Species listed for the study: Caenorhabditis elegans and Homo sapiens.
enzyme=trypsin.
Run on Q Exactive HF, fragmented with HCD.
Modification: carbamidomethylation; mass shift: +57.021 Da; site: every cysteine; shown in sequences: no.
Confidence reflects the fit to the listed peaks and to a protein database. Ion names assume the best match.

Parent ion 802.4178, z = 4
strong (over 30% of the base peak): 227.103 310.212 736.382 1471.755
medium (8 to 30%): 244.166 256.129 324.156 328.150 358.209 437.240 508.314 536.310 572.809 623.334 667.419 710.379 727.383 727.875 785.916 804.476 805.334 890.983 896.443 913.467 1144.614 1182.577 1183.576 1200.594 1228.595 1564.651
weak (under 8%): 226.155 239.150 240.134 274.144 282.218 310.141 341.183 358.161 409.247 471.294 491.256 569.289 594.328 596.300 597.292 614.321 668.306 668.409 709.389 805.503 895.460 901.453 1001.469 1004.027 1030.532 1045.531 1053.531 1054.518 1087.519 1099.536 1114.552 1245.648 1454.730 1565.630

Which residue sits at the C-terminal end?
Lysine [K].

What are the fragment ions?
y2-H2O 226.155, int. PE 227.103, b2-H2O 239.150, b2-NH3 240.134, y2 244.166, int. TPE-H2O 310.141, int. PLV 310.212, int. PEP 324.156, int. TPE 328.150, y3-NH3 341.183, int. DEL 358.161, y3 358.209, int. PEPL 437.240, y4 471.294, y13+++ 491.256, int. PEPLV 536.310, y10++ 572.809, y16+++ 594.328, b5-H2O 596.300, b5-NH3 597.292, b5 614.321, y11++ 623.334, y6 667.419, b6-H2O 709.389, b6-NH3 710.379, y13-H2O++ 727.383, y13-NH3++ 727.875, y13++ 736.382, y14++ 785.916, y7 804.476, y16++ 890.983, b8-H2O 895.460, b8-NH3 896.443, b8 913.467, y18++ 1004.027, y9-NH3 1030.532, b9 1099.536, y10 1144.614, b10-H2O 1182.577, b10-NH3 1183.576, b10 1200.594, y11 1245.648, y13-NH3 1454.730, y13 1471.755

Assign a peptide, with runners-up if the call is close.
QKDELIADWTPEPLVPETPQDHPVLNPK
Estimated confidence: firm, 99%

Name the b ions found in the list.
b5, b8, b9 and b10.

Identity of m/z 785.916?
m/z 785.916: y14++, the last 14 residues (VPETPQDHPVLNPK), charge 2+.

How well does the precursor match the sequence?
Error in ppm: +3.9 (calculated m/z 802.4147).

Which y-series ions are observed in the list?
y2, y3, y4, y6, y7, y10, y11, y13, y14, y16 and y18.